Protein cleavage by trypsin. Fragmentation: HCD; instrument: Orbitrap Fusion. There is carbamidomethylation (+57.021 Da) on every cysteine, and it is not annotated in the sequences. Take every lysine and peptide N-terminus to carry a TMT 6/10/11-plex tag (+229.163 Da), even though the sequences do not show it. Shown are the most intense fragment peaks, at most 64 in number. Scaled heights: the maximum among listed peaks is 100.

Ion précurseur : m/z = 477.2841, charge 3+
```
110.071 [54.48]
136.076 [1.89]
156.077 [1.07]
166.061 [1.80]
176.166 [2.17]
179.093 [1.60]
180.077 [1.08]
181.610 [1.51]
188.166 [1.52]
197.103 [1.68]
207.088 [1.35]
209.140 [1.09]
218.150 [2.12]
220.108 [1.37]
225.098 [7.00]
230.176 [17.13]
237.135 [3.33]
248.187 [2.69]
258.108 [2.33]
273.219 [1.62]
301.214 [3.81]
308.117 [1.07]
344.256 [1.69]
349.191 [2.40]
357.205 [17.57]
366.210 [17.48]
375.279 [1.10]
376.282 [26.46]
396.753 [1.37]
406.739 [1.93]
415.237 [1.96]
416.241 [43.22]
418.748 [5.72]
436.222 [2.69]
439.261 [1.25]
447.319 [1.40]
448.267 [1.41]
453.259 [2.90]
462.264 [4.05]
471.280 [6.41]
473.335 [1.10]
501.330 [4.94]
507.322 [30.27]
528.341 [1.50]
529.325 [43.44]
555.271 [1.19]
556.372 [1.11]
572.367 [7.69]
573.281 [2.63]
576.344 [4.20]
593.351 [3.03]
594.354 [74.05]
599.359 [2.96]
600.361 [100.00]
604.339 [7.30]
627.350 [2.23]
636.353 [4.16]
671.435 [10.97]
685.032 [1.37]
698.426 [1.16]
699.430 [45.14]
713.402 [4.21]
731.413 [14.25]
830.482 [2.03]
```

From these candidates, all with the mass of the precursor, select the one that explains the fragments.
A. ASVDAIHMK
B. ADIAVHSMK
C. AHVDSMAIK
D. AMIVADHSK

B fits best. A count of matched b and y ions gives 3 for A, 12 for B, 1 for C and 2 for D.

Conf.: 99%
Annotated peaks: imm(H) (110.071); int(HS-CO) (197.103); int(HS-H2O) (207.088); int(VH-CO) (209.140); int(HS) (225.098); int(VH) (237.135); a1 (273.219); b1 (301.214); y4-H2O²⁺ (357.205); y4²⁺ (366.210); y1 (376.282); y5-H2O²⁺ (406.739); b2 (416.241); b6²⁺ (418.748); b7-H2O²⁺ (453.259); b7²⁺ (462.264); precursor-H2O³⁺ (471.280); a3 (501.330); y2 (507.322); b3 (529.325); a4 (572.367); y3-H2O (576.344); y3 (594.354); b4 (600.361); a5 (671.435); b5 (699.430); y4-H2O (713.402); y4 (731.413); y5 (830.482)